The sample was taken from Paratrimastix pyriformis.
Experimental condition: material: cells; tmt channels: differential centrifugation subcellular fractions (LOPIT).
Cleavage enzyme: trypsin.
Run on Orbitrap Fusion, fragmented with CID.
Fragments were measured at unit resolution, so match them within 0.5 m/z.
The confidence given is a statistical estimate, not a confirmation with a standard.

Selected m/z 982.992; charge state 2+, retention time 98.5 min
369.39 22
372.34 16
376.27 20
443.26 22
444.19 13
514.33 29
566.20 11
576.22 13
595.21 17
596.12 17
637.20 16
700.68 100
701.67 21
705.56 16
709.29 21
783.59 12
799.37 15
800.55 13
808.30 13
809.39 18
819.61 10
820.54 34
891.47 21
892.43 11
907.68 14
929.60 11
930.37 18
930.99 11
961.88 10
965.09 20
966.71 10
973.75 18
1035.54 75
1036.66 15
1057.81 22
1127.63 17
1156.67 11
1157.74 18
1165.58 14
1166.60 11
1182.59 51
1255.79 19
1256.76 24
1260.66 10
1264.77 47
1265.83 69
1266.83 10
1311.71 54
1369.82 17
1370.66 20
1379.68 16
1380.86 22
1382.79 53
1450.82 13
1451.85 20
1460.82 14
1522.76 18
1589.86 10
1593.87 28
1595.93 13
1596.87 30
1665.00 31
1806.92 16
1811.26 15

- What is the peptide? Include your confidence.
  NGVQALAEFGSADEAEK(tmt) - firm, 99%

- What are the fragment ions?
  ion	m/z
y(1)+	376.27
y(4)+	705.56
y(5)+	820.54
y(6)+	891.47
y(6)+ isotope	892.43
b(9)+	930.37
y(8)+	1035.54
y(8)+ isotope	1036.66
b(12)-H2O+	1127.63
y(9)-NH3+	1165.58
y(9)-NH3+ isotope	1166.60
y(9)+	1182.59
b(13)+	1260.66
y(10)+	1311.71
y(11)+	1382.79
b(15)+	1460.82
b(16)+	1589.86

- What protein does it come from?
  Heterogeneous nuclear ribonucleoprotein L (PAPYR_4141, A0ABQ8UKL2), residues 157 to 173.